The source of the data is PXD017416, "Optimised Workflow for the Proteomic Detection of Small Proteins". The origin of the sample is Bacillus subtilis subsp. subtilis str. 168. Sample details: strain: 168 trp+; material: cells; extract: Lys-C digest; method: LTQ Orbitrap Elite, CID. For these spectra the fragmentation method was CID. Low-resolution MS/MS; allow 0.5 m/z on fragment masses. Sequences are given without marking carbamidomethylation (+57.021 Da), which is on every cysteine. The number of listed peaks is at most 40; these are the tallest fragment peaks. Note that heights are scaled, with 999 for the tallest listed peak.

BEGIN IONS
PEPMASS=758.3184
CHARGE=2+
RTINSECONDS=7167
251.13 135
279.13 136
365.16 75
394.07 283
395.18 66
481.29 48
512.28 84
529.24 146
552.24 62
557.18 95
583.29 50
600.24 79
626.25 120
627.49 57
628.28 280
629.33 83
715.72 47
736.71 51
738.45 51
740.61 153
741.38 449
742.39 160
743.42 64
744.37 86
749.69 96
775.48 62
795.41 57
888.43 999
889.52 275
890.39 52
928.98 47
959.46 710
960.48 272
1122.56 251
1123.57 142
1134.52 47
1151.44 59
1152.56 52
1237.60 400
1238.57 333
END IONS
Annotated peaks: a2 251.13, b2 279.13, y3 365.16, b3 394.07, b3 isotope 395.18, y4 512.28, a4 529.24, b4 557.18, a5 600.24, y5 626.25, b5 628.28, b5 isotope 629.33, y6 741.38, y6 isotope 742.39, b6 775.48, y7 888.43, y7 isotope 889.52, b7 890.39, y8 959.46, y8 isotope 960.48, y9 1122.56, y9 isotope 1123.57, b9-NH3 1134.52, b9 1151.44, b9 isotope 1152.56, y10 1237.60
Sequence: MFDYAFDNFSMK
Match probability: 99%
Molecular formula: C70H94N14O20S2
Share of listed intensity explained: 82%
Bonds covered: 8 of 11
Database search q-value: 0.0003
From protein: D-alanyl-D-alanine carboxypeptidase DacA (dacA, P08750)
Residues whose order the peaks leave open: M1-F2, S10-K12